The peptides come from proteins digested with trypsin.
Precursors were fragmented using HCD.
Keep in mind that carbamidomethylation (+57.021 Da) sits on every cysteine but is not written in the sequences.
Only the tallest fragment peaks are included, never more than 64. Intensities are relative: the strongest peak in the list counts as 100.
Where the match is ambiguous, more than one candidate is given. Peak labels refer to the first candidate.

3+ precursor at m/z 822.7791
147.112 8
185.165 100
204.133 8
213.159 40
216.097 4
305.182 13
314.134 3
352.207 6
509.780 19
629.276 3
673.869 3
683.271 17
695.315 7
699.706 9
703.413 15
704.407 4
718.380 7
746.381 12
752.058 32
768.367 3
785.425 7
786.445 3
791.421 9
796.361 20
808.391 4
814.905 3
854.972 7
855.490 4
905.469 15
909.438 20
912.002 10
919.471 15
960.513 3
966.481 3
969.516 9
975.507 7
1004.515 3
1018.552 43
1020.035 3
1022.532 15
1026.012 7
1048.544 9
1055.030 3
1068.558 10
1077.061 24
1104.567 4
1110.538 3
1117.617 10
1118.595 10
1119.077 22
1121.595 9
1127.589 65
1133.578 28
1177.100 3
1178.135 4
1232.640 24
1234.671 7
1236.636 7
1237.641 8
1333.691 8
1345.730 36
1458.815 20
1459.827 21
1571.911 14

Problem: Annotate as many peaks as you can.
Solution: 147.112 = y(1) | 185.165 = a(2) | 204.133 = y(2) | 213.159 = b(2) | 216.097 = int. TGG | 305.182 = y(3) | 352.207 = y(6)(2+) | 509.780 = y(9)(2+) | 703.413 = y(6) | 718.380 = y(20)(3+) | 752.058 = y(21)(3+) | 786.445 = y(14)(2+) | 854.972 = y(15)(2+) | 905.469 = y(8) | 912.002 = y(16)(2+) | 960.513 = b(18)(2+) | 969.516 = y(17)(2+) | 1018.552 = y(9) | 1020.035 = y(18)(2+) | 1048.544 = y(19)(2+) | 1068.558 = y(20)-NH3(2+) | 1077.061 = y(20)(2+) | 1104.567 = b(11)-NH3 | 1118.595 = y(21)-H2O(2+) | 1119.077 = y(21)-NH3(2+) | 1121.595 = b(11) | 1127.589 = y(21)(2+) | 1133.578 = y(10) | 1177.100 = y(22)(2+) | 1232.640 = y(11) | 1234.671 = b(12) | 1345.730 = y(12) | 1458.815 = y(13) | 1459.827 = y(13) 13C | 1571.911 = y(14)

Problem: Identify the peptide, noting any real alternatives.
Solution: LVTGGTDNHLILVDLSDREITGK
Confidence in the match: near certain, 99%